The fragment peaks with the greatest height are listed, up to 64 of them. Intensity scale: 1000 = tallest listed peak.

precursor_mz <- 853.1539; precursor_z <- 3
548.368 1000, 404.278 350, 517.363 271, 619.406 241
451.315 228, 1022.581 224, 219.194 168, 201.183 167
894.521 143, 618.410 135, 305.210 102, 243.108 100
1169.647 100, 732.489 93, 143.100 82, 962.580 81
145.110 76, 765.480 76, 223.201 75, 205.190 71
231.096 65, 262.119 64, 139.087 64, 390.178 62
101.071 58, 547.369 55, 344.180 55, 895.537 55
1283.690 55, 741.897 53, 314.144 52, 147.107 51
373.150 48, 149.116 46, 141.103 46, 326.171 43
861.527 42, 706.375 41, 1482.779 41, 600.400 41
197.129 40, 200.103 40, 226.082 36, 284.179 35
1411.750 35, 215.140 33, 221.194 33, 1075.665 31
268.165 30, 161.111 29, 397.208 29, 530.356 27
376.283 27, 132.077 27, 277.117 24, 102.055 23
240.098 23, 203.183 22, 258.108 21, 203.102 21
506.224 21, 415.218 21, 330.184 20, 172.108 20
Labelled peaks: [(451.315, "y1"), (548.368, "y2"), (619.406, "y3"), (732.489, "y4"), (861.527, "y5"), (962.580, "y6"), (1075.665, "y7"), (404.278, "b1"), (517.363, "b2"), (618.410, "b3"), (765.480, "b4"), (894.521, "b5"), (1022.581, "b6"), (1169.647, "b7"), (1283.690, "b8"), (1411.750, "b9"), (1482.779, "b10"), (530.356, "y2-H2O"), (600.400, "b3-H2O"), (376.283, "a1"), (172.108, "internal QA-CO"), (197.129, "internal IT-H2O"), (200.103, "internal QA"), (203.102, "internal TE-CO"), (215.140, "internal IT"), (231.096, "internal TE"), (240.098, "internal EQ-H2O"), (243.108, "internal NQ"), (258.108, "internal EQ"), (262.119, "internal FN"), (277.117, "internal FE"), (314.144, "internal NQA"), (326.171, "internal LTE-H2O"), (344.180, "internal LTE"), (390.178, "internal QFN"), (415.218, "internal ALTE"), (506.224, "internal TFEQ"), (101.071, "imm(Q)"), (102.055, "imm(E)"), (305.210, "cleaved tag")]
Call: (itraq8)-VITFEQFNQALTELAPK(itraq8) - 0.99
Elemental formula: C104[13C]14H189N27[15N]2O33
Calculated monoisotopic mass: 2556.4413 Da
Mass error: -0.6 ppm
Cleavages seen: 16 of 16
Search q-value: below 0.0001
Source protein: Tubulin polymerization-promoting protein family member 2 (A0A3Q1F4A0)
Residues: 70-86
Neutral mass: 2556.440 Da

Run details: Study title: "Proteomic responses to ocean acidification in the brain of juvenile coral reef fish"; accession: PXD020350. In terms of species, the sample is from Acanthochromis polyacanthus. Conditions of this sample: material: whole brain; time: juvenile, 5 weeks old; extract: protein, tryptic peptides, SCX fractionated; mixed channels: control and elevated CO2 (short-term, long-term, inter-generational) for sensitive and tolerant parental phenotypes. Protease: trypsin. Measured on Q Exactive HF.